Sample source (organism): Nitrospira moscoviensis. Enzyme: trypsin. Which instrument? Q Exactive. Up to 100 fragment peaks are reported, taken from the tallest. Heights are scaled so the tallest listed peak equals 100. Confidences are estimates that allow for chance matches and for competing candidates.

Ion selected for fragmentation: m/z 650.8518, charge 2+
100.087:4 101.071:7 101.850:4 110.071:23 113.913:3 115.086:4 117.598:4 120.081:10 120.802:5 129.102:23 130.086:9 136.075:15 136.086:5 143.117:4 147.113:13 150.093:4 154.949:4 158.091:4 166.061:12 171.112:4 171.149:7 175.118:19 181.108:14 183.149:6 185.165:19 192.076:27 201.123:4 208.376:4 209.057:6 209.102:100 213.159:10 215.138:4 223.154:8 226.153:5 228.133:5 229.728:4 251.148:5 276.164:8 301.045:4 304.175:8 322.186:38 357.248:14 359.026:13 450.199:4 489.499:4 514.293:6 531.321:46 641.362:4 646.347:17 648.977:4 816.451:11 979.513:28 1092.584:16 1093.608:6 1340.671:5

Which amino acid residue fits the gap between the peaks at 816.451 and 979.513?
Observed 163.062, residue mass 163.063, matched to tyrosine (Y).

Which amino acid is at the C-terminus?
Arginine, written R.

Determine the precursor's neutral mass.
In daltons, 1299.689, from (m/z − 1.00728) × 2.

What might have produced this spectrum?
AHLYGLN(deam)SVGLR
How sure: secure

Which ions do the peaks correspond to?
175.118 y(1)
531.321 y(5)
646.347 y(6)
816.451 y(8)
979.513 y(9)
209.102 b(2)
322.186 b(3)
158.091 y(1)-NH3
514.293 y(5)-NH3
304.175 b(3)-H2O
181.108 a(2)
143.117 int GL-CO
171.112 int GL
223.154 int HL-CO
251.148 int HL
110.071 imm. H
136.075 imm. Y

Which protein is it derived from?
Acyl-[acyl-carrier-protein]--UDP-N-acetylglucosamine O-acyltransferase (lpxA, A0A0K2GG54), residues 188 to 199.

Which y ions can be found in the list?
y1, y5, y6, y8 and y9.

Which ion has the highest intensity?
It is b(2) at m/z 209.102: the first 2 residues (AH), charge 1+.

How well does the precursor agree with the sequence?
That is an error of -3.4 ppm, since the calculated m/z is 650.8540.